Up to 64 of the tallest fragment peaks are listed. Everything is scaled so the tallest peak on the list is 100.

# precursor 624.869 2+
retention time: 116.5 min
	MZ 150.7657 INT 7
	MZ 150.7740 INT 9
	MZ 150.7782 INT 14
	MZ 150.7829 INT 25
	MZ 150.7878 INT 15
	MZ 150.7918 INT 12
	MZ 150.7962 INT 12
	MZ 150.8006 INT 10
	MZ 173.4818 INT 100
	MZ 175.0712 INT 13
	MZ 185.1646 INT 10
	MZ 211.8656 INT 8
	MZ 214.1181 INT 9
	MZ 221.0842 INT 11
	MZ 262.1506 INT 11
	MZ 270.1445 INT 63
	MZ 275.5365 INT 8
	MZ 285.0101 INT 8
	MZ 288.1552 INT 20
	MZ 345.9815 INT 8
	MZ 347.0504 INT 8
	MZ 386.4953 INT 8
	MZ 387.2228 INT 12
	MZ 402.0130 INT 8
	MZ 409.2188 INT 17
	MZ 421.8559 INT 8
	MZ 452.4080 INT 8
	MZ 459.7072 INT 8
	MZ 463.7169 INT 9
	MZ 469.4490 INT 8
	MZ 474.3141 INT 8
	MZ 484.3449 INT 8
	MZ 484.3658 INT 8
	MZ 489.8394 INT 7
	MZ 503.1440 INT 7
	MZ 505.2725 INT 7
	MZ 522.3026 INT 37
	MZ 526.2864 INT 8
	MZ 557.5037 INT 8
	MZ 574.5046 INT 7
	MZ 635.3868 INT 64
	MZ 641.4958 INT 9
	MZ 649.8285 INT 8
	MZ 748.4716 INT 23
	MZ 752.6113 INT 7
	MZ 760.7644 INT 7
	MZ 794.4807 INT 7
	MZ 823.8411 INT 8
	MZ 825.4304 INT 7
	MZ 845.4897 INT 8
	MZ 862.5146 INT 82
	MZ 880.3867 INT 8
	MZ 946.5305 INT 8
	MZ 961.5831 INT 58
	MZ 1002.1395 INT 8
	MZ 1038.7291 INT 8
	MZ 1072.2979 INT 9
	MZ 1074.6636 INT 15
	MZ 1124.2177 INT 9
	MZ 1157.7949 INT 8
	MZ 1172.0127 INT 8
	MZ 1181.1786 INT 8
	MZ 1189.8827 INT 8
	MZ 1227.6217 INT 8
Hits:
1. SSLVNLLLFSR (high, 99%)
Modifications: none; Matched intensity: 46%; Bond coverage: 8 of 10; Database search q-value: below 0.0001; Source protein: cGMP-dependent protein kinase (CHLRE_12g493250v5, A8JDQ7); Residues: 64-74; Organism: Chlamydomonas reinhardtii
Ions assigned: {"262.1506": "y2", "409.2188": "y3", "522.3026": "y4", "635.3868": "y5", "748.4716": "y6", "862.5146": "y7", "961.5831": "y8", "1074.6636": "y9", "175.0712": "b2", "288.1552": "b3", "387.2228": "b4", "505.2725": "y4-NH3", "845.4897": "y7-NH3", "270.1445": "b3-H2O", "214.1181": "internal VN"}

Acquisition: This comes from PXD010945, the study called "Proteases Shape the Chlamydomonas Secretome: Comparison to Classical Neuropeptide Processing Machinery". The biological material was derived from Chlamydomonas reinhardtii. Recorded for this sample: material: soluble secretome of mating gametes; extract: SDS-PAGE gel slice, tryptic digest. Protease for the digest: trypsin. Setup: Orbitrap Fusion, HCD.